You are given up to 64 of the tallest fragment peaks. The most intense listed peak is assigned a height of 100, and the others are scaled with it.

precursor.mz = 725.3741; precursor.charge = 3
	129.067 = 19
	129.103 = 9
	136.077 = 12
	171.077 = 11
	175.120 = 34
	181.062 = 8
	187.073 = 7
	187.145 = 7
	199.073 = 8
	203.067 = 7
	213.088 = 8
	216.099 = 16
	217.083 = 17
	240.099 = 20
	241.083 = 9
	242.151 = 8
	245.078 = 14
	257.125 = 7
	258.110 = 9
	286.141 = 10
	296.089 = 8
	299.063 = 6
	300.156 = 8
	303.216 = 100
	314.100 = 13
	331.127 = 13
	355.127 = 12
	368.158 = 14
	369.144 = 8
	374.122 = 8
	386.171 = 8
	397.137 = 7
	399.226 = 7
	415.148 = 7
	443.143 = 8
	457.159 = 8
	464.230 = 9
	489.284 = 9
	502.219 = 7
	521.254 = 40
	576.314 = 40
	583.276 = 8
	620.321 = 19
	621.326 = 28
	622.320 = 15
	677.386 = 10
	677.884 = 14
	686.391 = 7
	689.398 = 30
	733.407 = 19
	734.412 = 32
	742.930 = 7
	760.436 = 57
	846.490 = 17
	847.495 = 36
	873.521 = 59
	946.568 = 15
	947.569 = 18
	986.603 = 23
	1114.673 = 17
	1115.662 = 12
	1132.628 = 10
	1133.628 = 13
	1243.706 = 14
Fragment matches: y1 +R at 175.120; y2 +K at 303.216; y4 +AD at 489.284; y5 +S at 576.314; y6 +L at 689.398; y7 +A at 760.436; y8 +L at 873.521; y9 +I at 986.603; y10 +Q at 1114.673; y11 +Q(+0.98) at 1243.706; y12++ +Q at 686.391; y13++ +I at 742.930; b2 +TN at 216.099; b3 +D at 331.127; y12-H2O++ at 677.386; y13-NH3++ at 734.412; b2-NH3 at 199.073; b3-NH3 at 314.100; b4-NH3 at 443.143; internal AD at 187.073; internal DE-CO at 217.083; internal IQ at 242.151; internal DE at 245.078; internal QQ(+0.98) at 258.110; internal DEE at 374.122; internal QQ(+0.98)Q at 386.171; y12-H2O++ iso1 at 677.884
Peptide: TNDEETIQQ(+0.98)QILALSADKR [weak, 55%]; else TNDEETIQQQ(+0.98)ILALSADKR [weak, 40%]
Organism: Homo sapiens
Neutral mass: 2173.100 Da

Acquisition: This one is from Homo sapiens. Spectra were acquired by HCD fragmentation.